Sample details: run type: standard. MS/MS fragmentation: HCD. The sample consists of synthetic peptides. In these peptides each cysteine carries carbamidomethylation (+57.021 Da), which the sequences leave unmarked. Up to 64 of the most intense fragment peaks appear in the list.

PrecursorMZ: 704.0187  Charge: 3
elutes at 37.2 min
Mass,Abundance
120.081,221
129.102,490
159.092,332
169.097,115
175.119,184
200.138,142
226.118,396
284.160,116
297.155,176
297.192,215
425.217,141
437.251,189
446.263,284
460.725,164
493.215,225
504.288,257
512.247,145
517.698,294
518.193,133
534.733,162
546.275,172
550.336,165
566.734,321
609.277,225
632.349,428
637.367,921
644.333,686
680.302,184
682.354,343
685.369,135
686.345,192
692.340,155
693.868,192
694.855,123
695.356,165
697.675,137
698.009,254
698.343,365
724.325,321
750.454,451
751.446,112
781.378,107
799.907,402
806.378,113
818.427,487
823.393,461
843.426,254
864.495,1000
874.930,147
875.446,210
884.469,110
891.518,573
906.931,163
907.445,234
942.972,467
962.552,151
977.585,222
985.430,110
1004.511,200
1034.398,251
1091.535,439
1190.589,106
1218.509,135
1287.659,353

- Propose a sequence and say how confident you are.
  1. PQAQSPDVPVSWWQGSGKR (very strong)

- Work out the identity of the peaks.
  175.119 = y1, 504.288 = y5, 632.349 = y6, 818.427 = y7, 1004.511 = y8, 1091.535 = y9, 546.275 = y9++, 1287.659 = y11, 644.333 = y11++, 693.868 = y12++, 799.907 = y14++, 843.426 = y15++, 907.445 = y16++, 942.972 = y17++, 226.118 = b2, 297.155 = b3, 425.217 = b4, 512.247 = b5, 724.325 = b7, 823.393 = b8, 698.009 = precursor-H2O+++, 698.343 = precursor-NH3+++, 284.160 = internal-PVS, 159.092 = imm(W)

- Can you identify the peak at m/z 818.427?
  The signal at m/z 818.427 corresponds to y7, namely the last 7 residues (WQGSGKR), charge 1+.

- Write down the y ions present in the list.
  y1, y5, y6, y7, y8, y9, y11, y12, y14, y15, y16 and y17.

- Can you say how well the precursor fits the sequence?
  m/z (calc) = 704.0203; error = -2.3 ppm.